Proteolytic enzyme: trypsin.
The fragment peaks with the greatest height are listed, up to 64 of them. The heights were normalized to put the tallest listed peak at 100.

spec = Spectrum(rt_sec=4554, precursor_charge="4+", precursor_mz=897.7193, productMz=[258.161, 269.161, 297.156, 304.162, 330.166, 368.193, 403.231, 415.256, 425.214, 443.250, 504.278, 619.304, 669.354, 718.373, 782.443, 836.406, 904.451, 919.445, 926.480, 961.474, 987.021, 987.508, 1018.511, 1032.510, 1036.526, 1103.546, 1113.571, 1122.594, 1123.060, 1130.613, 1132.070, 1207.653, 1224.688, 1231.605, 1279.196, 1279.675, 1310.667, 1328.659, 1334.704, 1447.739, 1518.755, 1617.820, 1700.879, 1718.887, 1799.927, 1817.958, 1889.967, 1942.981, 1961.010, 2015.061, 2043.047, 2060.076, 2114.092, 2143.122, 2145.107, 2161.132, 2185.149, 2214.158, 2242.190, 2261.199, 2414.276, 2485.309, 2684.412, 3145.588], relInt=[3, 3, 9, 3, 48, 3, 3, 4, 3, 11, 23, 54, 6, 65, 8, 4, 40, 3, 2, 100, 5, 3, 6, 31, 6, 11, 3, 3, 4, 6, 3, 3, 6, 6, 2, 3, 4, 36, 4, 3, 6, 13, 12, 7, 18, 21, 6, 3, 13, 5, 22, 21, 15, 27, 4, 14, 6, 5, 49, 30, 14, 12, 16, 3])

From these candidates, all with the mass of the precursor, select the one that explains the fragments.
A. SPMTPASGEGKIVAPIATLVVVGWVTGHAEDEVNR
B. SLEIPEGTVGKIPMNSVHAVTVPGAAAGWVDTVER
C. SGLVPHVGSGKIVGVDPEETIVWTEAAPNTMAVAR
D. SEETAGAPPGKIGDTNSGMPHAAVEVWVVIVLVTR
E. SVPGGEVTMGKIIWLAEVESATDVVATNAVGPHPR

Answer: B (SLEIPEGTVGKIPMNSVHAVTVPGAAAGWVDTVER).

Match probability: 0.99
Labelled peaks: int(PGAA) at 297.156; y2 at 304.162; b3 at 330.166; int(PGAAA) at 368.193; y3 at 403.231; a4 at 415.256; int(PGAAAG) at 425.214; b4 at 443.250; y4 at 504.278; y5 at 619.304; y6 at 718.373; y7 at 904.451; b9 at 926.480; y8 at 961.474; y9 at 1032.510; y10 at 1103.546; b22++ at 1130.613; b12 at 1224.688; y12 at 1231.605; y13 at 1328.659; b18 at 1889.967; b19 at 1961.010; b20-NH3 at 2043.047; b20 at 2060.076; b21-H2O at 2143.122; b21 at 2161.132; b22-H2O at 2242.190; b24 at 2414.276; b25 at 2485.309; b28 at 2684.412; y31 at 3145.588